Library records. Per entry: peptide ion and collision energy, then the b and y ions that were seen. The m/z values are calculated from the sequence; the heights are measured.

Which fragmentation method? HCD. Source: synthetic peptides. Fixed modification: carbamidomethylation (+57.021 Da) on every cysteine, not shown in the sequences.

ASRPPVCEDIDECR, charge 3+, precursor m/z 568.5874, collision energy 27
pk 1125.536 1.0 = b10
pk 1096.403 19.0 = y8
pk 1012.452 39.0 = b9
pk 936.373 36.0 = y7
pk 897.425 8.0 = b8
pk 816.859 11.0 = y13++
pk 807.330 50.0 = y6
pk 773.343 9.0 = y12++
pk 768.382 16.0 = b7
pk 695.292 15.0 = y11++
pk 692.303 35.0 = y5
pk 646.766 1.0 = y10++
pk 620.785 1.0 = b11++
pk 608.352 72.0 = b6
pk 579.219 100.0 = y4
pk 563.271 13.0 = b10++
pk 548.705 17.0 = y8++
pk 506.729 24.0 = b9++
pk 464.192 26.0 = y3
pk 449.216 15.0 = b8++
pk 412.230 5.0 = b4
pk 384.695 26.0 = b7++
pk 346.655 6.0 = y5++
pk 335.150 13.0 = y2
pk 315.178 23.0 = b3
pk 304.679 10.0 = b6++
pk 290.113 2.0 = y4++
pk 255.145 13.0 = b5++
pk 175.119 3.0 = y1
pk 159.076 4.0 = b2

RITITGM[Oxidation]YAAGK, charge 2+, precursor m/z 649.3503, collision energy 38
pk 1151.588 3.0 = b11
pk 1094.566 5.0 = b10
pk 1023.529 7.0 = b9
pk 952.492 15.0 = b8
pk 789.429 65.0 = b7
pk 642.393 56.0 = b6
pk 585.372 10.0 = b5
pk 509.272 7.0 = y5
pk 484.324 11.0 = b4
pk 476.750 2.0 = b8++
pk 395.218 19.0 = b7++
pk 371.240 5.0 = b3
pk 346.208 22.0 = y4
pk 321.700 4.0 = b6++
pk 275.171 65.0 = y3
pk 270.192 2.0 = b2
pk 204.134 100.0 = y2
pk 147.113 38.0 = y1

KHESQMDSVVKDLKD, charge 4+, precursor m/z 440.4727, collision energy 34
pk 943.394 8.1 = b8
pk 903.515 2.7 = y8
pk 856.362 2.7 = b7
pk 717.414 29.7 = y6
pk 618.346 97.3 = y5
pk 610.294 13.5 = b5
pk 575.295 16.2 = y10++
pk 509.774 27.0 = y9++
pk 490.251 27.0 = y4
pk 482.236 10.8 = b4
pk 472.201 18.9 = b8++
pk 452.261 24.3 = y8++
pk 428.685 16.2 = b7++
pk 408.745 5.4 = y7++
pk 395.204 8.1 = b3
pk 375.224 35.1 = y3
pk 371.171 5.4 = b6++
pk 359.211 10.8 = y6++
pk 309.676 13.5 = y5++
pk 305.651 5.4 = b5++
pk 266.161 16.2 = b2
pk 262.140 37.8 = y2
pk 241.622 10.8 = b4++
pk 134.045 100.0 = y1

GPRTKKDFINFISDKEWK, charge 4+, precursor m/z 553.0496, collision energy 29
pk 905.473 6.9 = y7
pk 810.431 6.9 = b14++
pk 792.389 62.1 = y6
pk 771.385 6.9 = y12++
pk 713.872 3.4 = y11++
pk 709.401 10.3 = b12++
pk 705.357 13.8 = y5
pk 688.362 6.9 = b17+++
pk 652.859 100.0 = b11++
pk 640.338 6.9 = y10++
pk 626.335 13.8 = b16+++
pk 590.330 6.9 = y4
pk 579.325 48.3 = b10++
pk 557.291 3.4 = y13+++
pk 540.325 13.8 = b5
pk 522.303 10.3 = b9++
pk 465.761 6.9 = b8++
pk 462.235 3.4 = y3
pk 435.575 6.9 = b11+++
pk 396.698 10.3 = y6++
pk 392.227 13.8 = b7++
pk 334.714 13.8 = b6++
pk 333.192 20.7 = y2
pk 295.668 3.4 = y4++
pk 147.113 13.8 = y1

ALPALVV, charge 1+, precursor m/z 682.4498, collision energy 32
pk 565.371 13.0 = b6
pk 498.329 38.0 = y5
pk 466.302 33.0 = b5
pk 353.218 50.0 = b4
pk 330.239 4.0 = y3
pk 282.181 100.0 = b3
pk 217.155 2.0 = y2
pk 185.128 4.0 = b2

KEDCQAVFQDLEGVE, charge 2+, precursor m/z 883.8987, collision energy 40
pk 1221.521 31.0 = b10
pk 1106.494 5.0 = b9
pk 978.435 26.0 = b8
pk 831.367 100.0 = b7
pk 732.298 53.0 = b6
pk 661.261 21.0 = b5
pk 611.264 6.0 = b10++
pk 533.202 9.0 = b4
pk 489.721 1.0 = b8++
pk 433.193 4.0 = y4
pk 416.187 5.0 = b7++
pk 373.172 16.0 = b3
pk 304.150 4.0 = y3
pk 258.145 11.0 = b2
pk 247.129 24.0 = y2
pk 148.060 78.0 = y1

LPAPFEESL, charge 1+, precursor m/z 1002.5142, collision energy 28
pk 889.430 28.0 = y8
pk 871.420 11.0 = b8
pk 792.377 15.0 = y7
pk 784.388 22.0 = b7
pk 721.340 100.0 = y6
pk 655.345 17.0 = b6
pk 624.288 2.0 = y5
pk 526.302 7.0 = b5
pk 477.219 3.0 = y4
pk 379.234 4.0 = b4
pk 282.181 4.0 = b3
pk 219.134 2.0 = y2
pk 211.144 6.0 = b2

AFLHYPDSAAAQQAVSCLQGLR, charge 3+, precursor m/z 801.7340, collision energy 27
pk 1570.765 3.0 = b15
pk 1471.696 4.0 = b14
pk 1400.659 4.0 = b13
pk 1330.690 1.0 = y12
pk 1272.601 14.0 = b12
pk 1259.652 6.0 = y11
pk 1144.542 30.0 = b11
pk 1131.594 27.0 = y10
pk 1073.505 37.0 = b10
pk 1058.500 2.0 = b20++
pk 1036.503 1.0 = y19++
pk 1029.989 1.0 = b19++
pk 1003.535 61.0 = y9
pk 1002.468 17.0 = b9
pk 932.498 72.0 = y8
pk 931.431 4.0 = b8
pk 844.399 3.0 = b7
pk 833.430 100.0 = y7
pk 829.402 3.0 = b16++
pk 785.886 5.0 = b15++
pk 746.398 28.0 = y6
pk 736.352 42.0 = b14++
pk 729.372 2.0 = b6
pk 700.833 33.0 = b13++
pk 636.804 18.0 = b12++
pk 632.319 21.0 = b5
pk 630.330 2.0 = y11++
pk 586.367 11.0 = y5
pk 572.775 19.0 = b11++
pk 566.301 3.0 = y10++
pk 537.256 28.0 = b10++
pk 501.738 18.0 = b9++
pk 473.283 18.0 = y4
pk 469.256 6.0 = b4
pk 466.753 4.0 = y8++
pk 466.219 2.0 = b8++
pk 417.219 2.0 = y7++
pk 373.703 1.0 = y6++
pk 345.224 29.0 = y3
pk 288.203 3.0 = y2
pk 219.113 2.0 = b2
pk 175.119 15.0 = y1

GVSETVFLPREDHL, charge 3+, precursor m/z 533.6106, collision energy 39
pk 1226.653 11.0 = y10
pk 1125.605 17.0 = y9
pk 1026.537 87.0 = y8
pk 879.468 40.0 = y7
pk 766.384 100.0 = y6
pk 721.867 1.0 = y12++
pk 669.331 6.0 = y5
pk 613.830 3.0 = y10++
pk 563.306 5.0 = y9++
pk 513.772 14.0 = y8++
pk 513.230 3.0 = y4
pk 440.238 7.0 = y7++
pk 384.188 7.0 = y3
pk 383.696 13.0 = y6++
pk 373.172 2.0 = b4
pk 269.161 18.0 = y2
pk 244.129 8.0 = b3
pk 157.097 53.0 = b2
pk 132.102 5.0 = y1

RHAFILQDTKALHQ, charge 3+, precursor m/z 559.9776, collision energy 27
pk 1394.790 2.0 = b12
pk 1082.574 5.0 = b9
pk 1053.569 11.0 = y9
pk 981.526 23.0 = b8
pk 940.485 22.0 = y8
pk 866.500 9.0 = b7
pk 812.426 43.0 = y7
pk 766.428 98.0 = b13++
pk 761.412 5.0 = y13++
pk 738.441 48.0 = b6
pk 697.899 21.0 = b12++
pk 697.399 22.0 = y6
pk 692.883 2.0 = y12++
pk 657.364 5.0 = y11++
pk 641.357 14.0 = b11++
pk 625.357 100.0 = b5
pk 605.838 7.0 = b10++
pk 596.352 16.0 = y5
pk 583.830 3.0 = y10++
pk 541.791 7.0 = b9++
pk 527.288 17.0 = y9++
pk 512.273 48.0 = b4
pk 491.267 17.0 = b8++
pk 470.746 14.0 = y8++
pk 468.257 24.0 = y4
pk 433.753 17.0 = b7++
pk 406.717 8.0 = y7++
pk 397.219 8.0 = y3
pk 369.724 18.0 = b6++
pk 365.204 9.0 = b3
pk 349.203 37.0 = y6++
pk 313.182 32.0 = b5++
pk 298.679 4.0 = y5++
pk 294.167 2.0 = b2
pk 284.135 30.0 = y2
pk 256.640 15.0 = b4++
pk 147.076 81.0 = y1

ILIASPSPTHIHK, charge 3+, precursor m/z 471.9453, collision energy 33
pk 1074.569 20.0 = y10
pk 1003.532 20.0 = y9
pk 916.500 54.0 = y8
pk 819.447 29.0 = y7
pk 732.415 72.0 = y6
pk 650.872 3.0 = y12++
pk 635.362 7.0 = y5
pk 594.330 12.0 = y11++
pk 537.788 16.0 = y10++
pk 534.315 10.0 = y4
pk 502.270 59.0 = y9++
pk 498.329 1.0 = b5
pk 458.754 95.0 = y8++
pk 410.227 18.0 = y7++
pk 397.256 8.0 = y3
pk 366.711 28.0 = y6++
pk 340.259 5.0 = b3
pk 284.172 23.0 = y2
pk 227.175 100.0 = b2
pk 147.113 14.0 = y1

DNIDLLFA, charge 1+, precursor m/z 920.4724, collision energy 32
pk 684.356 13.0 = b6
pk 571.272 42.0 = b5
pk 458.188 100.0 = b4
pk 343.161 46.0 = b3
pk 237.123 9.0 = y2
pk 230.077 63.0 = b2

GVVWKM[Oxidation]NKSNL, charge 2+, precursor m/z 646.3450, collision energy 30
pk 1135.593 43.0 = y9
pk 1036.524 81.0 = y8
pk 959.513 16.0 = b8
pk 850.445 57.0 = y7
pk 831.418 40.0 = b7
pk 722.350 37.0 = y6
pk 717.375 20.0 = b6
pk 580.798 31.0 = b10++
pk 568.300 89.0 = y9++
pk 523.776 24.0 = b9++
pk 518.766 100.0 = y8++
pk 442.245 30.0 = b4
pk 425.726 19.0 = y7++
pk 333.177 14.0 = y3
pk 256.166 82.0 = b3
pk 246.145 23.0 = y2
pk 157.097 68.0 = b2

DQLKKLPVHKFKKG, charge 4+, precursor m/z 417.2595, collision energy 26
pk 744.452 4.7 = y6
pk 726.451 4.7 = b6
pk 613.367 7.0 = b5
pk 607.393 4.7 = y5
pk 591.380 7.0 = y10++
pk 527.332 11.6 = y9++
pk 517.668 2.3 = y13+++
pk 479.298 7.0 = y4
pk 474.982 25.6 = y12+++
pk 470.790 100.0 = y8++
pk 461.790 4.7 = b8++
pk 437.287 7.0 = y11+++
pk 422.264 4.7 = y7++
pk 396.580 4.7 = b10+++
pk 394.589 4.7 = y10+++
pk 372.729 11.6 = y6++
pk 363.729 18.6 = b6++
pk 357.177 4.7 = b3
pk 351.890 7.0 = y9+++
pk 314.196 20.9 = y8+++
pk 304.200 9.3 = y5++
pk 244.093 14.0 = b2
pk 204.134 4.7 = y2